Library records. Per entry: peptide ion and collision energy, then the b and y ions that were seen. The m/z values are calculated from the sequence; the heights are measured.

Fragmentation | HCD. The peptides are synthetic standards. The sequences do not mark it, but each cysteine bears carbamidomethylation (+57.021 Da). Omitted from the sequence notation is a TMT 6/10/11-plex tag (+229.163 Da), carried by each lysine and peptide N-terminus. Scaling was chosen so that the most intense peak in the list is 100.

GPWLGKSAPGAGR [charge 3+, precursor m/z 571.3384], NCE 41
• (175.119 90) y1
• (229.130 5) y5++
• (232.140 12) y2
• (287.192 93) b1
• (303.178 8) y3
• (360.199 11) y4
• (384.244 9) b2
• (457.252 100) y5
• (486.793 9) y8++
• (515.304 48) y9++
• (528.289 38) y6
• (549.347 42) b6++
• (570.324 73) b3
• (571.846 45) y10++
• (592.863 68) b7++
• (615.321 47) y7
• (628.382 77) b8++
• (664.885 20) y11++
• (676.908 3) b9++
• (683.408 38) b4
• (705.419 37) b10++
• (713.412 71) y12++
• (740.429 18) b5
• (740.937 16) b11++
• (769.448 47) b12++
• (972.579 11) y8
• (1029.600 54) y9
• (1142.684 25) y10
• (1328.764 20) y11

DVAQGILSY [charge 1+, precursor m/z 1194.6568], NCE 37
• (269.113 2) y2
• (345.197 75) b1
• (444.266 54) b2
• (515.303 54) b3
• (643.361 51) b4
• (700.383 100) b5
• (813.467 27) b6
• (926.551 7) b7
• (1013.583 2) b8

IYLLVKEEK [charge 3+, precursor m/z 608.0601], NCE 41
• (343.254 100) b1
• (376.276 57) y1
• (496.313 23) y4++
• (505.318 49) y2
• (506.318 96) b2
• (545.847 26) y5++
• (594.910 13) b6++
• (619.402 85) b3
• (634.361 57) y3
• (658.931 34) y7++
• (659.431 30) b7++
• (723.952 13) b8++
• (732.486 77) b4
• (740.463 75) y8++
• (831.554 42) b5
• (991.619 26) y4
• (1090.687 19) y5
• (1203.771 11) y6
• (1316.855 4) y7
• (1317.855 2) b7
• (1479.919 4) y8

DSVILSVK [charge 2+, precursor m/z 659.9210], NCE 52
• (345.197 69) b1
• (376.276 25) y1
• (432.229 100) b2
• (475.344 7) y2
• (531.298 63) b3
• (562.376 9) y3
• (644.382 22) b4
• (675.460 3) y4
• (757.466 5) b5
• (788.544 1) y5
• (844.498 1) b6

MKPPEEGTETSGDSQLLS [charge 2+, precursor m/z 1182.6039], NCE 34
• (219.134 2) y2
• (361.211 7) b1
• (718.469 58) b2
• (729.389 18) b9++
• (779.913 20) b10++
• (815.521 2) b3
• (823.429 14) b11++
• (851.940 8) b12++
• (909.453 75) b13++
• (952.969 41) b14++
• (1002.502 3) y17++
• (1016.999 100) b15++
• (1041.617 8) b5
• (1073.541 56) b16++
• (1130.083 18) b17++
• (1170.659 8) b6
• (1227.681 2) b7
• (1328.728 3) b8
• (1457.771 8) b9
• (1558.819 4) b10
• (1645.851 2) b11
• (1646.739 3) y16
• (1817.899 1) b13

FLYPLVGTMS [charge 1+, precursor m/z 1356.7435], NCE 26
• (377.239 7) b1
• (490.323 28) b2
• (653.386 100) b3
• (704.365 29) y7
• (750.439 3) b4
• (863.523 42) b5
• (867.428 10) y8
• (962.591 81) b6
• (980.512 2) y9
• (1019.613 18) b7
• (1120.660 24) b8
• (1251.701 24) b9

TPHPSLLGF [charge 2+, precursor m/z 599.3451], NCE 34
• (166.086 11) y1
• (223.108 5) y2
• (331.218 15) b1
• (331.695 4) b4++
• (336.192 4) y3
• (375.211 100) b5++
• (431.753 73) b6++
• (449.276 1) y4
• (488.295 39) b7++
• (516.806 28) b8++
• (565.330 91) b3
• (633.361 15) y6
• (749.414 4) b5
• (862.498 7) b6
• (867.472 1) y8

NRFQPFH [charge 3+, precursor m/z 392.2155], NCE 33
• (156.077 100) y1
• (200.603 1) y3++
• (250.661 14) b2++
• (303.145 8) y2
• (324.195 11) b3++
• (344.213 4) b1
• (388.224 80) b4++
• (400.198 10) y3
• (436.751 57) b5++
• (500.314 1) b2
• (510.285 34) b6++
• (647.383 5) b3
• (775.441 6) b4
• (872.494 1) b5

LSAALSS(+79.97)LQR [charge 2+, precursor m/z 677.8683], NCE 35
• (175.119 100) y1
• (303.178 17) y2
• (343.254 89) b1
• (416.262 38) y3
• (430.286 42) b2
• (501.323 40) b3
• (572.361 85) b4
• (685.445 92) b5
• (772.477 13) b6

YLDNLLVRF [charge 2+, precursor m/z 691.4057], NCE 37
• (166.086 4) y1
• (322.187 8) y2
• (393.234 32) b1
• (421.256 7) y3
• (506.318 15) b2
• (534.340 6) y4
• (608.866 20) b8++
• (621.345 85) b3
• (647.424 8) y5
• (735.387 92) b4
• (761.467 100) y6
• (848.472 92) b5
• (876.494 19) y7
• (961.556 51) b6
• (989.578 31) y8
• (1060.624 19) b7